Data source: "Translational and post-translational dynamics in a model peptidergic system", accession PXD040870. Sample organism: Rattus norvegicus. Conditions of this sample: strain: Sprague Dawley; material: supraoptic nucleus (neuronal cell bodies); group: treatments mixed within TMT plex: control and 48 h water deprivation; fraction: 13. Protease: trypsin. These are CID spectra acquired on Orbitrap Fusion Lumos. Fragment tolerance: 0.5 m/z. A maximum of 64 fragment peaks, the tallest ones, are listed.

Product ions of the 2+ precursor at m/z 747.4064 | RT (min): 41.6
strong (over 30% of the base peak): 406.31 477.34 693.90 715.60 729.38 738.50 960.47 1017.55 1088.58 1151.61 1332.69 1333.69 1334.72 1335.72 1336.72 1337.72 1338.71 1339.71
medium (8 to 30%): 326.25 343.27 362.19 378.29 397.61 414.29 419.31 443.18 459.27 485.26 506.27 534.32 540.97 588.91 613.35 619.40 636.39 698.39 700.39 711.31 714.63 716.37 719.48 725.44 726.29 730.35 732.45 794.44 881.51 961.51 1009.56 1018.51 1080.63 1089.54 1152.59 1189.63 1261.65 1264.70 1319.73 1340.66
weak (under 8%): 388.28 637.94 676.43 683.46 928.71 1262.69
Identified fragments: 343.27 (y3 +PAR), 414.29 (y4 +A), 485.26 (y5 +A), 700.39 (y7 +SQ), 960.47 (y9 +PY), 1017.55 (y10 +G), 1088.58 (y11 +A), 406.31 (b1 +[TMTpro]-T), 477.34 (b2 +A), 534.32 (b3 +G), 794.44 (b5 +PY), 881.51 (b6 +S), 1009.56 (b7 +Q), 1080.63 (b8 +A), 1151.61 (b9 +A), 1319.73 (b11 +PA), 326.25 (y3-NH3), 683.46 (y7-NH3), 459.27 (b2-H2O), 378.29 (a1), 506.27 (a3), 613.35 (y6 or b4-H2O), 738.50 (precursor-H2O++), 961.51 (y9 iso1), 1018.51 (y10 iso1), 1089.54 (y11 iso1), 1152.59 (b9 iso1)
Sequence: [TMTpro]-TAGPYSQAAPAR (99%)
Modified residues: a TMTpro tag on the N-terminus
Molecular formula: C59[13C]7H105N17[15N]2O20
Calculated mass: 1492.7959 Da
Precursor error: +1.6 ppm
Matched intensity: 39%
Backbone bonds with an ion: 9 of 11
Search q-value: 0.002
Source protein: Rabphilin-3A (Rph3a, P47709)
Location: 349-360
Observed mass: 1492.798 Da
Cleavage: one end was not made by the enzyme